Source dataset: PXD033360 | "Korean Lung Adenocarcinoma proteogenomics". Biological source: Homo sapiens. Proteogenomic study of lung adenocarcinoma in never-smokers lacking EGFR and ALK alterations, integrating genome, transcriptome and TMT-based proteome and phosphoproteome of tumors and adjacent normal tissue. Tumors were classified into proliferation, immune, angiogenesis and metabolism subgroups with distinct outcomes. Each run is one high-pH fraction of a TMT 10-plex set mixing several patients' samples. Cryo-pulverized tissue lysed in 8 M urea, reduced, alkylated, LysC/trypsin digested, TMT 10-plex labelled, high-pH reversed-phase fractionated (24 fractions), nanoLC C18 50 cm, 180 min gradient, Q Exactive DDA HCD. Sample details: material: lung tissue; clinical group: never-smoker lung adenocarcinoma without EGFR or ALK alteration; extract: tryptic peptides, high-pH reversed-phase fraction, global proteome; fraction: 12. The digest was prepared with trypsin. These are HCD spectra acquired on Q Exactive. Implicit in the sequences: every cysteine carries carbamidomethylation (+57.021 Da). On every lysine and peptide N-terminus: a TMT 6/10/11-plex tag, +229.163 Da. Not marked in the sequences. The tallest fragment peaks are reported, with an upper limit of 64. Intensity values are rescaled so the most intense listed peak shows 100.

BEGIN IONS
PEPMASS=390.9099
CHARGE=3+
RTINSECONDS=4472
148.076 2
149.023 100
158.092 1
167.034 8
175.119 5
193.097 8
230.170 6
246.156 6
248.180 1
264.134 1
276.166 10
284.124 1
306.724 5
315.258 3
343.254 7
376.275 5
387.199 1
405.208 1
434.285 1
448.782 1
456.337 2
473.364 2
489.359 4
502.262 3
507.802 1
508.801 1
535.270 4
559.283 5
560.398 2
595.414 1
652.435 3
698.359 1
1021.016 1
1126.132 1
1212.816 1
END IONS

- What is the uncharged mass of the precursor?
  Neutral mass = 3 × (m/z − 1.00728) = 1169.708 Da.

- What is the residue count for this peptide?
  A total of 8 residues.

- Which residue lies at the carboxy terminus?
  R, that is, arginine.

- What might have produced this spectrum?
  LLRGPETR (99%)

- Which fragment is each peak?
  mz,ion
158.092,y1-NH3+
175.119,y1+
230.170,cleaved tag
276.166,y2+
284.124,internal GPE
306.724,b3++
315.258,a1+
343.254,b1+
387.199,y3-H2O+
405.208,y3+
456.337,b2+
502.262,y4+
559.283,y5+
595.414,b3-NH3+
652.435,b4-NH3+
698.359,y6-NH3+

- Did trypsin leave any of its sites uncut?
  Number missed: 1, directly after R3.

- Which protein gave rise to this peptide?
  Nuclear factor NF-kappa-B p100 subunit (NFKB2, Q00653), residues 846 to 853.